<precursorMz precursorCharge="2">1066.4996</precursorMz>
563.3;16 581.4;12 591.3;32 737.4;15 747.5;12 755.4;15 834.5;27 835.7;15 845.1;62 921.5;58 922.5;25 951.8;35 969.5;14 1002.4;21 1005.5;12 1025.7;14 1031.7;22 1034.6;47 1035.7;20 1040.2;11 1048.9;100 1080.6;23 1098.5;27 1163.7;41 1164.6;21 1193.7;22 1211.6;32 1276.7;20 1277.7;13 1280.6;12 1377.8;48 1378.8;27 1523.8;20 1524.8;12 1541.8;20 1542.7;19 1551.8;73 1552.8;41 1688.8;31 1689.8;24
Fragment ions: 591.3 y4, 747.5 y6 +GV, 834.5 y7 +S, 921.5 y8 +S, 1034.6 y9 +L, 1163.7 y10 +E, 1276.7 y11 +L, 1377.8 y12 +T, 1551.8 y13 +C(pam), 1688.8 y14 +H, 845.1 y14²⁺, 951.8 y16²⁺ +NV, 581.4 b5, 755.4 b6 +C(pam), 969.5 b8 +TL, 1098.5 b9 +E, 1211.6 b10 +L, 1541.8 b14, 563.3 b5-H2O, 737.4 b6-H2O, 1080.6 b9-H2O, 1193.7 b10-H2O, 1280.6 b11-H2O, 1523.8 b14-H2O, 835.7 y7 13C, 922.5 y8 13C, 1035.7 y9 13C, 1164.6 y10 13C, 1277.7 y11 13C, 1378.8 y12 13C, 1542.7 b14 13C, 1552.8 y13 13C, 1689.8 y14 13C
Likeliest peptide: ETNVHC(pam)TLELSSGVWEEK
Confidence: high
Calculated mass: 2130.9892 Da
Bond coverage: 11 of 17
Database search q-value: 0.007
Protein match: PDZ domain-containing protein 8 (Pdzd8, B9EJ80)
Organism: Mus musculus
Precursor neutral mass: 2130.985 Da
Order not shown by the fragments: E1-T2, N3-V4, G13-V14, W15-K18

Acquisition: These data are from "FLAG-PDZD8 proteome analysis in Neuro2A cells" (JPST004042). Sampled organism(s): Mus musculus. The study identifies proteins that bind PDZD8 in mouse Neuro2A cells. The FLAG-PDZD8 complex was immunopurified from cells stably expressing FLAG-PDZD8 or a control vector, separated by SDS-PAGE and analysed by shotgun proteomics; proteins found in the control were subtracted. Recorded for this sample: strain: Neuro2A; material: cells; extract: anti-FLAG immunoprecipitate, SDS-PAGE separated. Peptides were generated by digestion with trypsin. Note that the instrument was LTQ Orbitrap. Low-resolution MS/MS; allow 0.5 m/z on fragment masses.